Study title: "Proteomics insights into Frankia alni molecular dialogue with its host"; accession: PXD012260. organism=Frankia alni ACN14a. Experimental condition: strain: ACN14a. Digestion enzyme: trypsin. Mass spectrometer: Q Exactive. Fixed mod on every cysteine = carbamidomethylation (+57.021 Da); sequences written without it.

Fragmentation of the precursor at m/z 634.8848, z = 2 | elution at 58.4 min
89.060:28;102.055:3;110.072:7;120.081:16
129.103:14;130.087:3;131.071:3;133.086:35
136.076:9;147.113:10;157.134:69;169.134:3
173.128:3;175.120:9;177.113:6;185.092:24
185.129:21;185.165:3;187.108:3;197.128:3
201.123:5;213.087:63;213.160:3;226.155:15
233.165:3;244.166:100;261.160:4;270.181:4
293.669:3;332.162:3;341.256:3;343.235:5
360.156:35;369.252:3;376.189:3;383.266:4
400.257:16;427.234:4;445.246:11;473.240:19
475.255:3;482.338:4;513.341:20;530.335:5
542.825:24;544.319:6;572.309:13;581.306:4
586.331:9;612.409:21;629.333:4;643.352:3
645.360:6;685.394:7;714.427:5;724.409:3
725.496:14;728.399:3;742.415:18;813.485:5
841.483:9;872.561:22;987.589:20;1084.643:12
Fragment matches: 244.166 [y2] | 157.134 [a2] | 213.087 [int(PD)] | 360.156 [int(PDF)] | 185.092 [int(PD-CO)] | 542.825 [y10++] | 872.561 [y8] | 185.129 [b2] | 612.409 [y6] | 513.341 [y5] | 987.589 [y9] | 473.240 [int(LPDF)] | 400.257 [y4] | 120.081 [imm. F] | 226.155 [y2-H2O] | 725.496 [y7] | 129.103 [y1-H2O] | 572.309 [int(PDFLV)] | 1084.643 [y10] | 147.113 [y1] | 685.394 [int(PDFLVL)] | 343.235 [y3] | 270.181 [int(VLG)] | 261.160 [int(FL)] | 383.266 [int(LVLG)] | 369.252 [int(VLGV)] | 185.165 [int(LV-CO)] | 130.087 [y1-NH3] | 213.160 [int(LV)] | 197.128 [int(VP)] | 376.189 [int(DFL)] | 475.255 [int(DFLV)] | 233.165 [int(FL-CO)] | 169.134 [int(VP-CO)]
Shortlist:
1. ALPDFLVLGVPK [very strong, 99%]
Modifications: none
Molecular formula: C62H101N13O15
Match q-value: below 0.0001
From protein: Sulfotransferase (FRAAL3803, Q0RJ67)
Neutral mass: 1267.755 Da
Stretches of unproven order: A1-L2